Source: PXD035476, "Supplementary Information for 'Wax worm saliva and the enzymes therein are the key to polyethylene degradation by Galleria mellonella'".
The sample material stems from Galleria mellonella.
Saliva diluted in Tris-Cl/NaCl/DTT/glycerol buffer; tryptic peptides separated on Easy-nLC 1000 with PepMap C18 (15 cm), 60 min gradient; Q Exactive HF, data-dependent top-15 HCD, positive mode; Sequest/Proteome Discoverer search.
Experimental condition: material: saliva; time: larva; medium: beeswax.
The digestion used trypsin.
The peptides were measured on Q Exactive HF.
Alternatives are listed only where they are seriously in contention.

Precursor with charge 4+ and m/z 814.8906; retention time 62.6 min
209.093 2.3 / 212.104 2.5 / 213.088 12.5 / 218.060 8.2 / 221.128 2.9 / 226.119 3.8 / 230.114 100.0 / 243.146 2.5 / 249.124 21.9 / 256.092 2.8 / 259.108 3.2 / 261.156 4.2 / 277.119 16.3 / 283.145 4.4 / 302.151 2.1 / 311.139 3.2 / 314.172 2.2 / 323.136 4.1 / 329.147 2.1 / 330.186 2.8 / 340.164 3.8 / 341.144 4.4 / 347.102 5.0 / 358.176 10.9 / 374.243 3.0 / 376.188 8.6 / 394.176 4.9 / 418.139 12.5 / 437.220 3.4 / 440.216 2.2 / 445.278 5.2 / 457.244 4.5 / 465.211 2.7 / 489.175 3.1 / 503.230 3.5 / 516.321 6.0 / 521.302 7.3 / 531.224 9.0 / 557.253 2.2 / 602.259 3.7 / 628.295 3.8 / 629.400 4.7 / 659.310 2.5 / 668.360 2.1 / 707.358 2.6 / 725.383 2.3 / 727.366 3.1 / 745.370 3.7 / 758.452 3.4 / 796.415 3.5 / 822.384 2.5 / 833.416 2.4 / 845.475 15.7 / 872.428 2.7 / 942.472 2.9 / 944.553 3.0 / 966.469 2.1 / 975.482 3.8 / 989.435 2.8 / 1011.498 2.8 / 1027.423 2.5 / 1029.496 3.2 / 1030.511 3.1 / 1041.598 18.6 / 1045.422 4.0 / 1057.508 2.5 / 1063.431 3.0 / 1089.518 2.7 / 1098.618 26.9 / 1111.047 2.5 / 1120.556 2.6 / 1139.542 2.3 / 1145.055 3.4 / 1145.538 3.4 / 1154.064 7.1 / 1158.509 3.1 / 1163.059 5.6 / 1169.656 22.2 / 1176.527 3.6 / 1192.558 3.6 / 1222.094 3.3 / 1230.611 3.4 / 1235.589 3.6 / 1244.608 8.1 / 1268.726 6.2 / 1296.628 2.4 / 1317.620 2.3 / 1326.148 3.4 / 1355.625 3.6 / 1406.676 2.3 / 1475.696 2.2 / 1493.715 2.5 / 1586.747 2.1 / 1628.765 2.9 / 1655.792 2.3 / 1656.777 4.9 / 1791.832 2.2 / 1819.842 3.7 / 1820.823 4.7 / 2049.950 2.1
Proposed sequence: EFVVDNKPFGYPFDRPVTESYYFTQPN
Confidence in the match: good, 90%
Cleavages seen: 9 of 26
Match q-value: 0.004
Protein: Arylphorin-like (LOC113516215, A0ABM3N0F0)
Location: 644-670
Observed mass: 3255.533 Da
Labelled peaks:
- y2, 230.114
- y3, 358.176
- b2, 277.119
- b3, 376.188
- b11, 1296.628
- b14, 1655.792
- b20^2+, 1163.059
- b21^2+, 1244.608
- b22^2+, 1326.148
- y2-H2O, 212.104
- y2-NH3, 213.088
- y3-H2O, 340.164
- y3-NH3, 341.144
- b2-H2O, 259.108
- b4-H2O, 457.244
- b19-NH3^2+, 1111.047
- b20-H2O^2+, 1154.064
- b21-H2O^2+, 1235.589
- b22-NH3^2+, 1317.620
- a2, 249.124
- parent^2+, 1628.765
- internal-PFG, 302.151
- internal-VVD, 314.172
- internal-VDN, 329.147